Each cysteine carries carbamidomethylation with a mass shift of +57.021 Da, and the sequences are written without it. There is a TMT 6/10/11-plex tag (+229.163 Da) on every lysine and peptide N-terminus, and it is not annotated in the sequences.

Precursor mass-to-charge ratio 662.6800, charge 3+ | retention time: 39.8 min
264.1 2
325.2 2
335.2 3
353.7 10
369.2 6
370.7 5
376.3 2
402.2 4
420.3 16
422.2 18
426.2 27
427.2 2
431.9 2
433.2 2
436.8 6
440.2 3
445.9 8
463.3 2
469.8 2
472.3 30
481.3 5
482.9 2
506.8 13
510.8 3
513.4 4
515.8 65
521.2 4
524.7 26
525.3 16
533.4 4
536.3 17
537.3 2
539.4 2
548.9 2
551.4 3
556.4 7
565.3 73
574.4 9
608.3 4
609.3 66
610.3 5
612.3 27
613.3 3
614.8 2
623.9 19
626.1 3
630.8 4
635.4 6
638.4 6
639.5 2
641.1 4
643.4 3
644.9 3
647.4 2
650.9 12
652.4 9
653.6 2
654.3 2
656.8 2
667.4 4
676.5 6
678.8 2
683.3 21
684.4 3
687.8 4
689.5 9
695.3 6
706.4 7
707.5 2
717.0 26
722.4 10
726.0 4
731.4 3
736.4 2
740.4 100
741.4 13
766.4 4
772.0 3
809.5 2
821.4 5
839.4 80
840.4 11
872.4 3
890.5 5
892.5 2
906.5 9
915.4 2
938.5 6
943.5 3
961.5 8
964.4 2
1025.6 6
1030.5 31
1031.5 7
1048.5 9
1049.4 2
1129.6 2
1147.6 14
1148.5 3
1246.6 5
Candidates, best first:
  DTYPPSASVVGASVGGHR (confident)
Calculated mass: 1985.0169 Da
Precursor error: +0.6 ppm
Backbone bonds with an ion: 13 of 17
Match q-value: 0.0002
Source protein: RNA-binding protein 15 (RBM15, Q96T37)
Residues: 264-281
Fragment matches: 353.7 (b4(2+)) | 369.2 (y3) | 420.3 (y9(2+)) | 426.2 (y4) | 427.2 (y4 iso1) | 445.9 (b6(2+)) | 513.4 (y11(2+)) | 524.7 (b8(2+)) | 525.3 (y5) | 565.3 (b9-H2O(2+)) | 574.4 (b9(2+)) | 609.3 (b3) | 610.3 (b3 iso1) | 612.3 (y6) | 613.3 (y6 iso1) | 623.9 (b10(2+)) | 652.4 (b11(2+)) | 683.3 (y7) | 684.4 (y7 iso1) | 687.8 (b12(2+)) | 689.5 (y15(2+)) | 706.4 (b4) | 707.5 (b4 iso1) | 722.4 (y8-H2O or b13-H2O(2+)) | 731.4 (b13(2+)) | 740.4 (y8) | 741.4 (y8 iso1) | 839.4 (y9) | 840.4 (y9 iso1) | 872.4 (b6-H2O) | 890.5 (b6) | 906.5 (b17(2+)) | 938.5 (y10) | 943.5 (b7-H2O) | 961.5 (b7) | 1025.6 (y11) | 1030.5 (b8-H2O) | 1031.5 (b8-H2O iso1) | 1048.5 (b8) | 1049.4 (b8 iso1) | 1147.6 (b9) | 1148.5 (b9 iso1) | 1246.6 (b10)

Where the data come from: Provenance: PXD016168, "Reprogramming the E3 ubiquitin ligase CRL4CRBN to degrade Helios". The sample was prepared from Homo sapiens. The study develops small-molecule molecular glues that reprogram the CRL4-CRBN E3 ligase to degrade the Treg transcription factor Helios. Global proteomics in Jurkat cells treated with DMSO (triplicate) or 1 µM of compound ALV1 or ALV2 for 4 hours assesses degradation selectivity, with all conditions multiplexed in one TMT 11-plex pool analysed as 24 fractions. Sample conditions: run type: fraction series; strain: Jurkat; material: cells; health: T-cell acute lymphoblastic leukemia cell line; time: 4 hours; tmt channels: vehicle (DMSO) x3, ALV1 1 µM, ALV2 1 µM; fraction: 4. The digesting enzyme was trypsin. Instrument: Orbitrap Fusion Lumos, CID. The fragment scans are low resolution (about ±0.5 m/z).